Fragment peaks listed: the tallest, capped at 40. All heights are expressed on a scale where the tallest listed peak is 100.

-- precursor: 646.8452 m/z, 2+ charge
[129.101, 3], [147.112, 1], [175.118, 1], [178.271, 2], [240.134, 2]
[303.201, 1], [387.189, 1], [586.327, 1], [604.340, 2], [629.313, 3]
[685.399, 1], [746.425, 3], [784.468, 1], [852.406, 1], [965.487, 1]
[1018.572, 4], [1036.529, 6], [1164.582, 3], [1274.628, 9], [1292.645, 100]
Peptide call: KQALEQYEGVK (0.90)
Modifications: none
Calculated monoisotopic mass: 1291.6772 Da
Precursor error: -1.1 ppm
Backbone bonds with an ion: 6 of 10
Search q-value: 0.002
Precursor neutral mass: 1291.676 Da
Labelled peaks: y1-H2O at 129.101, y1 at 147.112, b2-NH3 at 240.134, y3 at 303.201, y7 at 852.406, y8 at 965.487, y9 at 1036.529, y10 at 1164.582

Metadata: Species of origin: Mus musculus. The sample: strain: GC-1 spermatogonial cell line; material: cell lysate; extract: anti-Flag immunoprecipitation, in-gel digest. Cleavage enzyme: trypsin. Measured on Orbitrap Fusion Lumos. Fragment m/z values are singly charged equivalents where a charge could be assigned, and as recorded otherwise.